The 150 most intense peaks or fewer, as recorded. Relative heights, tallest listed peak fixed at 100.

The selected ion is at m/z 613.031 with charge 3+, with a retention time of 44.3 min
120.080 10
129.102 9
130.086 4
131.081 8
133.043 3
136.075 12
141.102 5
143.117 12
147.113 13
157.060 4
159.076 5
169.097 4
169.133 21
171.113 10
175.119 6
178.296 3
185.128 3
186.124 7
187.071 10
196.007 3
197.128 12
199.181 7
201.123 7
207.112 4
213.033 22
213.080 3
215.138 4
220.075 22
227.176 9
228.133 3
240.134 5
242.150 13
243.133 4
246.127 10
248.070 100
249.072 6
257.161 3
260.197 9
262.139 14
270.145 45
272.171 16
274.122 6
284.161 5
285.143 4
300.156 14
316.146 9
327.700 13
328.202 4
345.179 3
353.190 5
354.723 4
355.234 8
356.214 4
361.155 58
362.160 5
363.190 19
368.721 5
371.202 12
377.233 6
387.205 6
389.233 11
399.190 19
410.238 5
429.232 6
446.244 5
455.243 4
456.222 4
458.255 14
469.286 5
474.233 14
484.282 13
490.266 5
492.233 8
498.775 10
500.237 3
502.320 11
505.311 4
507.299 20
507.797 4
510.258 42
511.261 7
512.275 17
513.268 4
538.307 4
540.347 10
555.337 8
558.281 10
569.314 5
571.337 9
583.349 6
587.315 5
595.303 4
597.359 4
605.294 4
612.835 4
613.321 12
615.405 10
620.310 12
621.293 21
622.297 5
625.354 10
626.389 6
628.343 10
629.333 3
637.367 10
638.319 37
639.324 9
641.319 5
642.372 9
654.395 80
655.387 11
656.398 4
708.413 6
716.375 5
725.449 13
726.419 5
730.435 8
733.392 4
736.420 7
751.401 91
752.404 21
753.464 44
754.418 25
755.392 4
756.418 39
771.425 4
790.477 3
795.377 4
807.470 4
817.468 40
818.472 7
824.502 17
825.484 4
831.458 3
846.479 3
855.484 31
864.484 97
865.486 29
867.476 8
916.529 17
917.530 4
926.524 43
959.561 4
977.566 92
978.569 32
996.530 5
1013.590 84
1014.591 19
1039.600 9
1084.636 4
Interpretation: VAAK[Carbamidomethyl]LNVAPVSDIIEIK (favoured)
Precursor neutral mass: 1836.071 Da
Labelled peaks: {"129.102": "y1-H2O", "130.086": "y1-NH3", "143.117": "a2", "147.113": "y1", "171.113": "b2", "242.150": "b3", "260.197": "y2", "284.161": "int(PVS)", "327.700": "b6++", "328.202": "b6++ isotope", "368.721": "b7-NH3++", "377.233": "b7++", "389.233": "y3", "399.190": "int(PVSD)", "410.238": "b4-NH3", "429.232": "int(SDII)", "498.775": "y9-NH3++", "502.320": "y4", "507.299": "y9++", "507.797": "y9++ isotope", "540.347": "b5", "583.349": "y11-H2O++", "615.405": "y5", "625.354": "int(PVSDII)", "637.367": "b6-NH3", "654.395": "b6", "730.435": "y6", "736.420": "b7-NH3", "753.464": "b7", "807.470": "b8-NH3", "817.468": "y7", "818.472": "y7 isotope", "824.502": "b8", "825.484": "y15-NH3++", "916.529": "y8", "917.530": "y8 isotope", "1013.590": "y9", "1014.591": "y9 isotope", "1084.636": "y10"}

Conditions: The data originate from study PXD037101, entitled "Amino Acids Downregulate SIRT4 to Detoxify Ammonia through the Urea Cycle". Organism: Mus musculus. Conditions of this sample: material: liver; extract: carbamyl-lysine peptide immunoenrichment. The protein sample was treated with trypsin for digestion. The instrument in this experiment was Orbitrap Fusion Lumos; ions were fragmented by HCD.